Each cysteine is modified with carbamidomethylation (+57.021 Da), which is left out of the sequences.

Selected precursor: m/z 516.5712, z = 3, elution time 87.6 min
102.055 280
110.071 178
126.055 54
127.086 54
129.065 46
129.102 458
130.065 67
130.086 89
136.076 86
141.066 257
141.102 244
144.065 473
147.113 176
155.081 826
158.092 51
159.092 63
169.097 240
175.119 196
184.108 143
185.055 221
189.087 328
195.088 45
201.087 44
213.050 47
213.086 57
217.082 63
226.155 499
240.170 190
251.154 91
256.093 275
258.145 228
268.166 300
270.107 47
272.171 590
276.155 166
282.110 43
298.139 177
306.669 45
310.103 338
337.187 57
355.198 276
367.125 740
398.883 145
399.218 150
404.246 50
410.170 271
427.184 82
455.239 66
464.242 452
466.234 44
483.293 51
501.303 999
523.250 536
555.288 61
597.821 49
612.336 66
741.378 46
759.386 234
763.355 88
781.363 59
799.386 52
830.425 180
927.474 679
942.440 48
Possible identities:
1. AS(ph)DPGLPAEEPKEK [0.99]
Mods: phosphorylation on S2; Formula: C63H103N16O27P; Calculated monoisotopic mass: 1546.6916 Da; Protein match: Multifunctional protein CAD (CAD, P27708); Neutral mass: 1546.692 Da
Ion assignments:
102.055 280 E immonium
110.071 178 ?
126.055 54 ?
127.086 54 ?
129.065 46 ?
129.102 458 y1-H2O
130.065 67 ?
130.086 89 y1-NH3
136.076 86 ?
141.066 257 b2-H3PO4
141.102 244 ?
144.065 473 ?
147.113 176 y1
155.081 826 ?
158.092 51 ?
159.092 63 ?
169.097 240 ?
175.119 196 ?
184.108 143 ?
185.055 221 ?
189.087 328 ?
195.088 45 ?
201.087 44 ?
213.050 47 ?
213.086 57 ?
217.082 63 ?
226.155 499 ?
240.170 190 ?
251.154 91 y4²⁺
256.093 275 b3-H3PO4
258.145 228 y2-H2O
268.166 300 PGL internal
270.107 47 DPG internal
272.171 590 ?
276.155 166 y2
282.110 43 ?
298.139 177 PAE internal
306.669 45 y5-H2O²⁺
310.103 338 ?
337.187 57 EPK-H2O internal
355.198 276 EPK internal
367.125 740 ?
398.883 145 y11³⁺
399.218 150 y11³⁺ 13C
404.246 50 y3
410.170 271 b5-H3PO4
427.184 82 PAEE internal
455.239 66 y8-H2O²⁺
464.242 452 y8²⁺
466.234 44 ?
483.293 51 y4-H2O
501.303 999 y4
523.250 536 b6-H3PO4
555.288 61 ?
597.821 49 y11²⁺
612.336 66 y5-H2O
741.378 46 y6-H2O
759.386 234 y6
763.355 88 ?
781.363 59 ?
799.386 52 ?
830.425 180 y7
927.474 679 y8
942.440 48 ?

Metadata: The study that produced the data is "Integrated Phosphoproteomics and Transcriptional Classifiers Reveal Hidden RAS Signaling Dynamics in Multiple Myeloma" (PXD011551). The sample was prepared from Homo sapiens. Conditions of this sample: health: multiple myeloma; strain: MM.1S; extract: phosphopeptide enrichment (Fe3+-IMAC). The proteins were cleaved with trypsin. The instrument in this experiment was Q Exactive Plus; ions were fragmented by HCD.